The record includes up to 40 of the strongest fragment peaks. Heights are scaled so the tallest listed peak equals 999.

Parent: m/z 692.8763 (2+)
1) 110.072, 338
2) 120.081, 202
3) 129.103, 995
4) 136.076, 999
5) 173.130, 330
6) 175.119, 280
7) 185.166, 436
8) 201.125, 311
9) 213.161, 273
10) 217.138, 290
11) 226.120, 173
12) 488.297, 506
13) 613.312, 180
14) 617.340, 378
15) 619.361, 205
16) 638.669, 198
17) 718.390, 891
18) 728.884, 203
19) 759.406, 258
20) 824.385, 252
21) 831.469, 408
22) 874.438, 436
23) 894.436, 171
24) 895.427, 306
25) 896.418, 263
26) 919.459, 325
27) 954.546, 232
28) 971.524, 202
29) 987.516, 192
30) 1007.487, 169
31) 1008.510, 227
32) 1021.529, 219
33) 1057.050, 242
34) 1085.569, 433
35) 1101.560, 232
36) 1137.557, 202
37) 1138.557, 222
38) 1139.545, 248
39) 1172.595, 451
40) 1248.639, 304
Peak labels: 175.12 (y1); 185.17 (a2); 213.16 (b2); 759.41 (y7); 874.44 (y8); 987.52 (y9); 1101.56 (y10); 1172.60 (y11)
Sequence: LVANLDEAAAEIR, probability 99%
Theoretical neutral mass: 1383.7358 Da
Mass error: +1.6 ppm
Bonds covered: 6 of 12
Observed mass: 1383.738 Da
Probable co-eluting peptide: KLPQEFIDNYLTEGGARK (3+, m/z 693.71): 488.30 (y5); 617.34 (y6); 718.39 (y7); 831.47 (y8); 971.52 (b8); 1085.57 (b9); 1248.64 (b10)

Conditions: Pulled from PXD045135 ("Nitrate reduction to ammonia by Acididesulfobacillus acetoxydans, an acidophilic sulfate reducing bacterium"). Taxonomy: Acididesulfobacillus acetoxydans. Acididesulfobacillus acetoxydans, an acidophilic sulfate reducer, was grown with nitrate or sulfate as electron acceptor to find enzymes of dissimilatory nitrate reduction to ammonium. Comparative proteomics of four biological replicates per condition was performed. Recorded for this sample: strain: DSM 29876; material: cells; medium: anoxic basal medium with glycerol and yeast extract; time: mid-exponential phase; treatment: nitrate as electron acceptor (20 mM nitrate). Enzymatic digestion was performed using trypsin. These are HCD spectra acquired on Orbitrap Exploris 480.